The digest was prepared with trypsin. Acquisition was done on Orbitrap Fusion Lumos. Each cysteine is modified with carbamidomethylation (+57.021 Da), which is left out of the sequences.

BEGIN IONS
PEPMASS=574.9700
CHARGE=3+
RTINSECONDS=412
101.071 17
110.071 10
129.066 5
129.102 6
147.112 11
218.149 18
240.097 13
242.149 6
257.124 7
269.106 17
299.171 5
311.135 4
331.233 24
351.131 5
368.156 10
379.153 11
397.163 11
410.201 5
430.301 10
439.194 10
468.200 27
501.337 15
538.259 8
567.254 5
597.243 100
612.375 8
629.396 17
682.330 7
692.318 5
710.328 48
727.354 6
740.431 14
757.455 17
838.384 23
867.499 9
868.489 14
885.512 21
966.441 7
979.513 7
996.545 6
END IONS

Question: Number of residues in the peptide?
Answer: A total of 15 residues.

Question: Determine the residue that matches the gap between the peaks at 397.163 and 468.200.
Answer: A residue mass of 71.037, that of alanine (A), matches the observed gap of 71.037.

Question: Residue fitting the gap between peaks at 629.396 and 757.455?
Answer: The gap equals 128.059 and corresponds to glutamine (Q), which has a residue mass of 128.059.

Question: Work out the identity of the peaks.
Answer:
147.112 y1
218.149 y2
331.233 y3
430.301 y4
501.337 y5
629.396 y6
757.455 y7
885.512 y8
269.106 b2
397.163 b3
468.200 b4
597.243 b5
710.328 b6
838.384 b7
966.441 b8
129.102 y1-H2O
612.375 y6-NH3
740.431 y7-NH3
868.489 y8-NH3
996.545 y9-NH3
379.153 b3-H2O
692.318 b6-H2O
682.330 a6
242.149 internal LQ
257.124 internal QQ
299.171 internal QAV
101.071 imm. Q
110.071 imm. H

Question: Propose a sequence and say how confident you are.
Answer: HMQAELQQQQAVLAK (99%)

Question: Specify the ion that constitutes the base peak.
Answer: The peak at m/z 597.243 is the ion b5, which here means the first 5 residues (HMQAE), charge 1+.

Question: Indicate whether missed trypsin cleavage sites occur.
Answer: The peptide contains none.

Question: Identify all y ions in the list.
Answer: y1, y2, y3, y4, y5, y6, y7 and y8.